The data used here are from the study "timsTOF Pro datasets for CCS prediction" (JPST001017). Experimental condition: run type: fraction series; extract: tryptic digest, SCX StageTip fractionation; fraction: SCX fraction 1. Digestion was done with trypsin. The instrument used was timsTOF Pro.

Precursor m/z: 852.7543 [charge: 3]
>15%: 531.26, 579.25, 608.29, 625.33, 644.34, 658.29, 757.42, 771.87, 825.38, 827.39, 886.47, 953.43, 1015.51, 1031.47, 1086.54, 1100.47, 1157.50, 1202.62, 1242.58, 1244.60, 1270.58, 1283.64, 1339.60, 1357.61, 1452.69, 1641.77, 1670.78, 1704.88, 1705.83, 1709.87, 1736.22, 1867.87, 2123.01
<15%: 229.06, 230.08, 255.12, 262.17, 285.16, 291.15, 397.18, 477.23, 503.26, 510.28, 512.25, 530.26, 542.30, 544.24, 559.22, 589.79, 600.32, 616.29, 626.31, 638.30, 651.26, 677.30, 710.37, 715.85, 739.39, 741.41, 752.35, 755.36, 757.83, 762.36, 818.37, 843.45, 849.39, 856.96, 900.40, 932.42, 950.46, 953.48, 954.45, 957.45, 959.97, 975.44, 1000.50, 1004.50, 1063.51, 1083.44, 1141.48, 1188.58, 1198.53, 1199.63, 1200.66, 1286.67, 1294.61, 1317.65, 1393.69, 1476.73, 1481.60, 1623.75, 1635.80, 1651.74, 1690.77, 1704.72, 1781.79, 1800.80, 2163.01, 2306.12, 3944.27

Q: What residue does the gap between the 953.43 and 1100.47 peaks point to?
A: Gap 147.04: methionine (M) with oxidation, residue mass 147.04.

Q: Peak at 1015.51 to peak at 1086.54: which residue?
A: The residue mass of alanine (A) is 71.04, which matches the gap of 71.03.

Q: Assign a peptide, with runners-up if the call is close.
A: RGAPQDAEQM[Oxidation]GISLAEELLNNGAR (99%)

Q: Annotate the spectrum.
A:
b3: 285.16
b5: 510.28
y5: 531.26
b11^2: 579.25
y11^2: 600.32
y6: 644.34
y7: 757.42
b15-18^2: 762.36
b8: 825.38
y8: 886.47
b17^2: 900.40
b9: 953.43
y18-18^2: 957.45
b19-18^2: 1004.50
y9: 1015.51
b10-17: 1083.44
y10: 1086.54
b10: 1100.47
b11: 1157.50
y11: 1199.63
a12: 1242.58
b12: 1270.58
y12: 1286.67
b13-18: 1339.60
b13: 1357.61
b14-18: 1452.69
b16: 1670.78
b17-18: 1781.79
b20-17: 2123.01